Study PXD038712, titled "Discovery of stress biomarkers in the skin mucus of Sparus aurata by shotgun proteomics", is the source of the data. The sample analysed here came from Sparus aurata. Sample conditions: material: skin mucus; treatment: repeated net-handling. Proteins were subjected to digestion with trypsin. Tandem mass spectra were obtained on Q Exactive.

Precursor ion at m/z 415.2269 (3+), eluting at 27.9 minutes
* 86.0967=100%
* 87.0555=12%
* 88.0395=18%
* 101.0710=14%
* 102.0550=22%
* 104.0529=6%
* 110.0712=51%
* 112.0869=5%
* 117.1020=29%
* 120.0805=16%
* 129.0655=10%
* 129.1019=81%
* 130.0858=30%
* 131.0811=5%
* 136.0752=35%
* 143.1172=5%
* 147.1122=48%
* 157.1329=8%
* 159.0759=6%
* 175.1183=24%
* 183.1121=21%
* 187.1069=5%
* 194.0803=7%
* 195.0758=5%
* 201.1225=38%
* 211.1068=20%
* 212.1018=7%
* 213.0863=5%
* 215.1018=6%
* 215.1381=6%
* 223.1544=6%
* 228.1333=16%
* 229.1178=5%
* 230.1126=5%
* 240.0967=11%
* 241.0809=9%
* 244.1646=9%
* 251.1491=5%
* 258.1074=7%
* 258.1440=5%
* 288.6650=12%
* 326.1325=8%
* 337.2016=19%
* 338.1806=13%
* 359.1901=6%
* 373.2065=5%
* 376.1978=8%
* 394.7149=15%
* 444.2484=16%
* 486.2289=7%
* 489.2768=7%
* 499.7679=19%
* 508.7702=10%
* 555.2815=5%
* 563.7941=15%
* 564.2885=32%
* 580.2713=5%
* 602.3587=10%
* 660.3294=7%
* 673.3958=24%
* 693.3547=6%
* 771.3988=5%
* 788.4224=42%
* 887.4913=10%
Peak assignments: 147.1122 y1, 489.2768 y4, 602.3587 y5, 673.3958 y6, 337.2016 y6++, 788.4224 y7, 394.7149 y7++, 887.4913 y8, 444.2484 y8++, 508.7702 y9++, 228.1333 b2, 129.1019 y1-H2O, 130.0858 y1-NH3, 258.1440 y2-H2O, 771.3988 y7-NH3, 499.7679 y9-H2O++, 563.7941 y10-H2O++, 564.2885 y10-NH3++, 211.1068 b2-NH3, 187.1069 VD-CO internal, 201.1225 EV-CO internal, 215.1018 VD internal, 229.1178 EV internal, 230.1126 QE-CO internal, 240.0967 QE-H2O internal, 258.1074 QE internal, 86.0967 immonium L/I, 88.0395 immonium D, 101.0710 immonium Q, 102.0550 immonium E, 112.0869 immonium R-NH3
Leading candidate: VQEVDALRGEK (secure, 99%)
Modified residues: none
Formula: C52H90N16O19
Calculated monoisotopic mass: 1242.6568 Da
Error: +1.7 ppm
Intensity explained: 64%
Neutral mass: 1242.659 Da
Residues whose order the peaks leave open: V1-Q2, R8-E10